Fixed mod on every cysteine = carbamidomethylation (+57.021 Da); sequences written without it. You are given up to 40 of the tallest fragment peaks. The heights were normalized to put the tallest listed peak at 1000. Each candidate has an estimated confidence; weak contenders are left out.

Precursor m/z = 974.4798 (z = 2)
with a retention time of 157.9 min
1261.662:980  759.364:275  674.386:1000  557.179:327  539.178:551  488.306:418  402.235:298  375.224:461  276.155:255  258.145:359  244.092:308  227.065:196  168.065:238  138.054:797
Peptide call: QDENSICNSLLWLVEK (confidence 0.90)
Modifications: only the fixed ones | Formula: C84H134N22O29S | Calculated monoisotopic mass: 1946.9408 Da | Precursor error: +2.2 ppm | Matched intensity: 67% | Neutral mass: 1946.945 Da | Residues the ladder does not order: Q1-D2, E3-I6, C7-L11, E15-K16
Explained peaks: 276.155 [y2 +EK]; 375.224 [y3 +V]; 488.306 [y4 +L]; 674.386 [y5 +W]; 1261.662 [y10]; 244.092 [b2 +QD]; 258.145 [y2-H2O]; 227.065 [b2-NH3]; 557.179 [b5-NH3]

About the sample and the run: Digestion protease: trypsin. Analysis was carried out on Q Exactive Plus.